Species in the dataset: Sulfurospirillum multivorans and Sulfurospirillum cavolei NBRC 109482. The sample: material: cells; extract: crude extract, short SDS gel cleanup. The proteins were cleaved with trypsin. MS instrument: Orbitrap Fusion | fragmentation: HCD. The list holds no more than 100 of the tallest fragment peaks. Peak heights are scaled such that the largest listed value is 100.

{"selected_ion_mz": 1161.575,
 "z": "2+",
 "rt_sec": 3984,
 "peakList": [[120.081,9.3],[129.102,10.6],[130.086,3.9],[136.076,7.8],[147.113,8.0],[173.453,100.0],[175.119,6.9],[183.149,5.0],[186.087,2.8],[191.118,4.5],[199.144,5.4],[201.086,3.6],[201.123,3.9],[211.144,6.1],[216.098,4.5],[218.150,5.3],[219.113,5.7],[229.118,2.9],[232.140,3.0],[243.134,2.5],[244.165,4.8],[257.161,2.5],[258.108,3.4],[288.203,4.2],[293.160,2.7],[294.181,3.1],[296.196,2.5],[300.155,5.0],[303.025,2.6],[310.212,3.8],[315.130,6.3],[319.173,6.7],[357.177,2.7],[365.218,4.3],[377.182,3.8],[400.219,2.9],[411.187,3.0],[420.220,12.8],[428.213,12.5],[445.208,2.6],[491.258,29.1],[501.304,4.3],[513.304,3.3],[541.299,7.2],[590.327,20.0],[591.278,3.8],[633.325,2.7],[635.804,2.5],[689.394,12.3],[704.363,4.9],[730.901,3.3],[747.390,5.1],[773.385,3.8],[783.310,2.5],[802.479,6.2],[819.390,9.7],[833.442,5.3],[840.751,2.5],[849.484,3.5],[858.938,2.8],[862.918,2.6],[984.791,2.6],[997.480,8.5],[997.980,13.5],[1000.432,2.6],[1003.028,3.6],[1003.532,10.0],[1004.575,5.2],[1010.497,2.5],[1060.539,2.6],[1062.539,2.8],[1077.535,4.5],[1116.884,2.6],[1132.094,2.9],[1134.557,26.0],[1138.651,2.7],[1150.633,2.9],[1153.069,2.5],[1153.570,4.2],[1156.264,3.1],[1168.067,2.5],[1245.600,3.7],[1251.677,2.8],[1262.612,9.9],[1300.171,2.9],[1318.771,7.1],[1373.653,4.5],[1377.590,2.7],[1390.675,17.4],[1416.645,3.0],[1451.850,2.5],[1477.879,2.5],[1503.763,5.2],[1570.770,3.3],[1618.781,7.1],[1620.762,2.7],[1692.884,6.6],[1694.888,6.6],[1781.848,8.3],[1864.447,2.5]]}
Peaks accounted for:
175.119 y1
232.140 y2
319.173 y3
420.220 y4
491.258 y5
590.327 y6
689.394 y7
802.479 y8
1077.535 y10
1134.557 y11
1262.612 y12
1390.675 y13
1503.763 y14
1618.781 y15
1781.848 y16
300.155 b3
428.213 b4
541.299 b5
704.363 b6
819.390 b7
1060.539 b9
1245.600 b11
1373.653 y13-NH3
411.187 b4-NH3
400.219 a4
513.304 a5
1153.069 p-NH3²⁺
315.130 internal GEQ
357.177 internal DIQ
136.076 immonium Y
1153.570 p-NH3²⁺ M+1
Possible identities:
1) IGEQLYDIQQGC[+57.0215]DIVVATSGR	99%
Elemental formula: C98H160N28O35S | Calculated monoisotopic mass: 2321.1322 Da | Matched intensity: 40% | Bond coverage: 17 of 20 | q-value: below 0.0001 | Protein's organism: Sulfurospirillum multivorans | Measured neutral mass: 2321.135 Da | Order taken from the database: I1-E3, C12-D13